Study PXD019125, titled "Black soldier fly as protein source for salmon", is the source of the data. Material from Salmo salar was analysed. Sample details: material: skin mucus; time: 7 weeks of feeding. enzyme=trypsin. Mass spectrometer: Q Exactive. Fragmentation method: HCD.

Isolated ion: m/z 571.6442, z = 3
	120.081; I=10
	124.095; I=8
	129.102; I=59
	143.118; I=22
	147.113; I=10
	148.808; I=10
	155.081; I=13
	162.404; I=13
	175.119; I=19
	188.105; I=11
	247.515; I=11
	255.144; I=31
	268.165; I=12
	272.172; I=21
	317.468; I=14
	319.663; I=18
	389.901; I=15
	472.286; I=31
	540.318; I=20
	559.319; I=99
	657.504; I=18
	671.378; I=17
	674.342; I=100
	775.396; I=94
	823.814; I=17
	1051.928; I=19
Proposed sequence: KGEKDIPGLTDSTVPR, 0.90
Modifications: none
Formula: C73H125N21O26
Theoretical neutral mass: 1711.9105 Da
Mass error: +0.2 ppm
Intensity explained: 61%
Bond coverage: 7 of 15
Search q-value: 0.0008
Neutral mass: 1711.911 Da
Order not shown by the fragments: K1-I6, P7-L9, T13-V14
Peak annotations: internal PG = 155.081 | y1 = 175.119 | y2-NH3 = 255.144 | internal IPG = 268.165 | y2 = 272.172 | y4 = 472.286 | y5 = 559.319 | b6 = 671.378 | y6 = 674.342 | y7 = 775.396